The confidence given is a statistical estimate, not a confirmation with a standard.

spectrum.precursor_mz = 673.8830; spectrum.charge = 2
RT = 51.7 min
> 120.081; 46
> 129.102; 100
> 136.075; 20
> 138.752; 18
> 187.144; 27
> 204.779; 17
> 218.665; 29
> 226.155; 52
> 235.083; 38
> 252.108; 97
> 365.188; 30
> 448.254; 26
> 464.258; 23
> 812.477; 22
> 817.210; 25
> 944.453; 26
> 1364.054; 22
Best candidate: NHIVAPPAVPKGF
Est. probability: 0.90
Lower-ranked matches: none close
Modified residues: none | Monoisotopic mass: 1345.7507 Da | Matched intensity: 54% | Residues whose order the peaks leave open: N1-H2, P6-V9, P10-F13
Matched peaks: imm. F (120.081); internal-PK (226.155); b2-NH3 (235.083); b2 (252.108); b3 (365.188); y4 (448.254); b4 (464.258); y8 (812.477)

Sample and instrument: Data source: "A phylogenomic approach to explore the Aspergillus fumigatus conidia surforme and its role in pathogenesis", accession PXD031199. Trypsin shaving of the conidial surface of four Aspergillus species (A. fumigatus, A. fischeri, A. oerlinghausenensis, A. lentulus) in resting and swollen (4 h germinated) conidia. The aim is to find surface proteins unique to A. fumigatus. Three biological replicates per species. Sample conditions: material: conidial surface peptides (trypsin shaving); medium: potato dextrose agar. Digestion: trypsin. The instrument in this experiment was Q Exactive HF.